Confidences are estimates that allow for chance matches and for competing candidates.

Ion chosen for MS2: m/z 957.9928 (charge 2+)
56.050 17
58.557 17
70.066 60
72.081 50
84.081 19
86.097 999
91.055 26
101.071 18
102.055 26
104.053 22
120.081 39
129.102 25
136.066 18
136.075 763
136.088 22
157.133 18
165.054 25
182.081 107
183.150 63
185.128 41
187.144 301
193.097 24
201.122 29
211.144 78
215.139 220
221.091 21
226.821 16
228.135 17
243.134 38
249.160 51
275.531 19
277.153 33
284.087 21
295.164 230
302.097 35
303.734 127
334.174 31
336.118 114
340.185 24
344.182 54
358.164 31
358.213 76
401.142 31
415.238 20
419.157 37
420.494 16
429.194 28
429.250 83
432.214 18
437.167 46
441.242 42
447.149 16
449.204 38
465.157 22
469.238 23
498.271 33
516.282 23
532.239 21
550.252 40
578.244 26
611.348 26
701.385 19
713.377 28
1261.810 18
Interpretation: TIEPLFASIALEDGYLY
Posterior probability: 0.65
Observed mass: 1913.971 Da
Annotation:
  70.066 Imm-P
  86.097 Imm-L/I
  102.055 Imm-E
  120.081 Imm-F
  136.075 Imm-Y
  157.133 IA-28 internal
  182.081 y1
  183.150 PL-28 internal
  185.128 IA internal
  187.144 a2
  193.097 GY-28 internal
  201.122 SI internal
  211.144 PL internal
  215.139 b2
  221.091 GY internal
  243.134 IE internal
  277.153 y2-18
  284.087 EDG-18 internal
  295.164 y2
  302.097 EDG internal
  334.174 GYL internal
  336.118 DGY internal
  340.185 IEP internal
  344.182 b3
  358.213 PLF internal
  429.194 ALED internal
  429.250 PLFA internal
  449.204 DGYL internal
  516.282 PLFAS internal
  701.385 b6

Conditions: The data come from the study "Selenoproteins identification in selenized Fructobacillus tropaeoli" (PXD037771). Source species: Fructobacillus tropaeoli. Experimental condition: strain: CRL 2034; material: cell-free extract; medium: MRSf; time: 24 h growth; extract: size-exclusion chromatography selenium peak fraction, trypsin digest. The digest was prepared with trypsin. Instrument = Q Exactive HF; fragmentation = HCD.